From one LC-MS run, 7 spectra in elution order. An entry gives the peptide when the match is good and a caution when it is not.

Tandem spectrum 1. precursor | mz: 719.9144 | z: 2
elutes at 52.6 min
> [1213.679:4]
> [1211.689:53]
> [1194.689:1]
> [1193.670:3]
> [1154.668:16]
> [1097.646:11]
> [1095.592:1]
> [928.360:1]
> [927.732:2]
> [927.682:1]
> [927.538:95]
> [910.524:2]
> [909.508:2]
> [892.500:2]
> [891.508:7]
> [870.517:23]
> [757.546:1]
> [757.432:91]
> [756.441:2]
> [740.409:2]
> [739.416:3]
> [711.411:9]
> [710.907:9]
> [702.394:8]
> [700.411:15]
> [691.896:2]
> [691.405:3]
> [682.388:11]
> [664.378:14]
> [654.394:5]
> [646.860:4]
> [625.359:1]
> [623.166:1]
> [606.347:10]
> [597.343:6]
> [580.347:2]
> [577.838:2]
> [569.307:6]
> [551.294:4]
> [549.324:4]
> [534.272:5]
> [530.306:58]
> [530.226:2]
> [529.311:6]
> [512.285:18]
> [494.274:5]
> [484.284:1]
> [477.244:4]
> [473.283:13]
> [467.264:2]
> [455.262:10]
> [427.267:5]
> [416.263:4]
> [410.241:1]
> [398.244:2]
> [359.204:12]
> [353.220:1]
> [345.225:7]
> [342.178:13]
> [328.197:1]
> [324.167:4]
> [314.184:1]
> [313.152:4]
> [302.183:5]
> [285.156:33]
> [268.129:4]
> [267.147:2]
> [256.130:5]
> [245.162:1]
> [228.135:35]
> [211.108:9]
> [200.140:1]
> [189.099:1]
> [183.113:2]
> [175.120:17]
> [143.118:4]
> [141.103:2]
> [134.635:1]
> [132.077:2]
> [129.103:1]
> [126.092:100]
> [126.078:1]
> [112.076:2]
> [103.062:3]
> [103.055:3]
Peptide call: LGGGLGGKKE[Dehydrated]SGQLR (weak); else LGGGLGGKKES[Dehydrated]GQLR (weak)
Organism: Mus musculus
Ion assignments (first sequence): 175.120 -> y(1) | 416.263 -> y(3) | 473.283 -> y(4) | 927.538 -> y(8) | 1154.668 -> y(11) | 577.838 -> y(11)++ | 1211.689 -> y(12) | 606.347 -> y(12)++ | 228.135 -> b(3) | 285.156 -> b(4) | 398.244 -> b(5) | 455.262 -> b(6) | 512.285 -> b(7) | 1193.670 -> y(12)-H2O | 597.343 -> y(12)-H2O++ | 267.147 -> b(4)-H2O | 494.274 -> b(7)-H2O | 143.118 -> a(2) | 200.140 -> a(3) | 427.267 -> a(6) | 710.907 -> precursor-H2O++ | 711.411 -> precursor-H2O++ M+1

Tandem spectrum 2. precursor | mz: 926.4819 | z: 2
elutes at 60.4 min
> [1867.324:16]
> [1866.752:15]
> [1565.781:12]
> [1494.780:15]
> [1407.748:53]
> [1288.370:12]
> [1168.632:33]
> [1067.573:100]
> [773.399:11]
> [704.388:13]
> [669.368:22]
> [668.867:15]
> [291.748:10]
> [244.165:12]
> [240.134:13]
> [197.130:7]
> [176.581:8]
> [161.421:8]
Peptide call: SAAGASPAATPAAPESGTIPK (strong)
Organism: Mus musculus; Peptide ends: one end was not made by the enzyme
Ion assignments: 244.165 -> y(2) | 1067.573 -> y(11) | 1168.632 -> y(12) | 1407.748 -> y(15) | 1494.780 -> y(16) | 240.134 -> internal-PAA

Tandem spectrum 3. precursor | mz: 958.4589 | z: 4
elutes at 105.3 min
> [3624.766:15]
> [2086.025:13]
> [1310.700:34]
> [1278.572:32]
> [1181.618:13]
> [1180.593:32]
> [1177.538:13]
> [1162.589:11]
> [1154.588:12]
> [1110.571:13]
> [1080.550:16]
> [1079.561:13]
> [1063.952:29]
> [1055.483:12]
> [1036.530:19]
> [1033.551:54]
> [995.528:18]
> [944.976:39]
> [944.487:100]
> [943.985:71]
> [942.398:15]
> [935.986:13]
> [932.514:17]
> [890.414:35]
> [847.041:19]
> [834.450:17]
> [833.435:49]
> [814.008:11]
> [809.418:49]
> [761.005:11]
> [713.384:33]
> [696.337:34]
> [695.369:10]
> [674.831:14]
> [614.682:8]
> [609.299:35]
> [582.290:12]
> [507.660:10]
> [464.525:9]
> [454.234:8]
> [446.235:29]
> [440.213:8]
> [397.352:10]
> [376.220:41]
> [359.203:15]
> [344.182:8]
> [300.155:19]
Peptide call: HFNQEGTQLVEESVGHC[Carbamidomethyl]SSLNSNLETVSQEITQK with an M+1 precursor (moderate); else HFNQEGTQLVEESVGHC[Carbamidomethyl]SSLNSN[Deamidated]LETVSQEITQK (very weak)
Organism: Mus musculus
Ion assignments (first sequence): 376.220 -> y(3) | 833.435 -> y(7) | 932.514 -> y(8) | 1033.551 -> y(9) | 1162.589 -> y(10) | 695.369 -> y(12)++ | 942.398 -> b(8) | 1055.483 -> b(9) | 1063.952 -> b(19)++ | 1177.538 -> b(21)++ | 344.182 -> internal-LET

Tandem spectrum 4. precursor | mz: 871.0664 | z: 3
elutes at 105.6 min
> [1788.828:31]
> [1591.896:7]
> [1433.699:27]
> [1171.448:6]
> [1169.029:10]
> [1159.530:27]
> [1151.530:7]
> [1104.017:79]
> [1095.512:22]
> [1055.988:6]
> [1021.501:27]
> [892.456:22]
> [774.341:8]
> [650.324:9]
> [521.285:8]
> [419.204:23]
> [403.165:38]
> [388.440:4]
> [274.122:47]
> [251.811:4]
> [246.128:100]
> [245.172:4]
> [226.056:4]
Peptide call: C[Carbamidomethyl]LEPPSHPEEPSDLEELEQFAR with an M+2 precursor (strong)
Organism: Mus musculus
Ion assignments: 521.285 -> y(4) | 650.324 -> y(5) | 892.456 -> y(7) | 1021.501 -> y(8) | 1433.699 -> y(12) | 1788.828 -> y(15) | 1104.017 -> y(19)++ | 274.122 -> b(2) | 403.165 -> b(3) | 1095.512 -> y(19)-NH3++ | 1159.530 -> y(20)-H2O++ | 246.128 -> a(2) | 419.204 -> internal-PPSH

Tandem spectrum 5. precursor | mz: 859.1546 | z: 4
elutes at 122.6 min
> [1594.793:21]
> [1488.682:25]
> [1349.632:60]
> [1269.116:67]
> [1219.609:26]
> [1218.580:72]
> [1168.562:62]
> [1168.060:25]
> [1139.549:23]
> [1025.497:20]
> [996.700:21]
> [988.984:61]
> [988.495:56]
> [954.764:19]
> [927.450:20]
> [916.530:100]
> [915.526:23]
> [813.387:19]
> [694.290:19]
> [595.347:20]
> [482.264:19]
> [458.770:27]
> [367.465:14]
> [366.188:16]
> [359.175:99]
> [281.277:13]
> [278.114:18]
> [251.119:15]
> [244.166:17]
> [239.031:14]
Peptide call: NIMVYNC[Carbamidomethyl]TTGSTNPFHWGEVEYHVISTFK with an M+2 precursor (moderate); else NIMVYN[Deamidated]C[Carbamidomethyl]TTGSTNPFHWGEVEYHVISTFK with an M+1 precursor (very weak)
Organism: Mus musculus
Ion assignments (first sequence): 482.264 -> y(4) | 595.347 -> y(5) | 1594.793 -> y(13) | 988.495 -> y(16)++ | 1139.549 -> y(19)++ | 1168.060 -> y(20)++ | 1218.580 -> y(21)++ | 1269.116 -> y(22)++ | 359.175 -> b(3) | 1168.562 -> y(20)++ M+1

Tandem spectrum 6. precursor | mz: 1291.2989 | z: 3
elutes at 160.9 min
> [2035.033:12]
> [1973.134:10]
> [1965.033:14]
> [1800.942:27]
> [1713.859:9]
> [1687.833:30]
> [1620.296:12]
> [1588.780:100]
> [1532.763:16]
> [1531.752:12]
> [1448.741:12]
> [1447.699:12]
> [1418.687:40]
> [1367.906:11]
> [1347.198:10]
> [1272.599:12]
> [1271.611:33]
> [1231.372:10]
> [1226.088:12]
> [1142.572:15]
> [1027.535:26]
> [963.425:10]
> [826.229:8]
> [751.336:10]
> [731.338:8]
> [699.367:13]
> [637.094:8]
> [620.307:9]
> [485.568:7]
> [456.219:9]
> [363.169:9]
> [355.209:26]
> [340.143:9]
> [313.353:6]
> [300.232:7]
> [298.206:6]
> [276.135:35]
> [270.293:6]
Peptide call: LRFQSSAVM[Oxidation]ALQEAC[Carbamidomethyl]EAYLVGLFEDTNLC[Carbamidomethyl]AIHAK (strong)
Peptide ends: one end was not made by the enzyme
Ion assignments: 355.209 -> y(3) | 699.367 -> y(6) | 1027.535 -> y(9) | 1142.572 -> y(10) | 1271.611 -> y(11) | 1418.687 -> y(12) | 1531.752 -> y(13) | 1588.780 -> y(14) | 1687.833 -> y(15) | 1800.942 -> y(16) | 2035.033 -> y(18) | 276.135 -> internal-FQ | 363.169 -> internal-FQS | 1532.763 -> y(13) M+1

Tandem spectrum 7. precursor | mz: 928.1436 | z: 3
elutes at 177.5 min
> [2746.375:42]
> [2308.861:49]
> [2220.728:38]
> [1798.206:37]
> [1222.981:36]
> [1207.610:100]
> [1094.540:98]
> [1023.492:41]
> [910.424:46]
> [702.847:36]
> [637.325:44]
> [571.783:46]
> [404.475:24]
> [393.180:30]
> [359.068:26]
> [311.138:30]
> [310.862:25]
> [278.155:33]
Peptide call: QAQFDIAVASEIMAVLALTDSLTDMK with an M+1 precursor (weak)
Ion assignments: 278.155 -> y(2) | 393.180 -> y(3) | 910.424 -> y(8) | 1023.492 -> y(9) | 1094.540 -> y(10) | 1207.610 -> y(11) | 311.138 -> b(3)-NH3

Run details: The sample analysed here came from Mus musculus. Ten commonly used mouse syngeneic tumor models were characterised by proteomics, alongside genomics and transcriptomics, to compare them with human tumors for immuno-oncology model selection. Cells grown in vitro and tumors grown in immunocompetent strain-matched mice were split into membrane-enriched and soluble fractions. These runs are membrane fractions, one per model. Conditions of this sample: strain: EL4; tumor type: T cell lymphoma; extract: membrane-enriched fraction. The enzyme used for digestion was trypsin. Data were collected with HCD fragmentation on Q Exactive.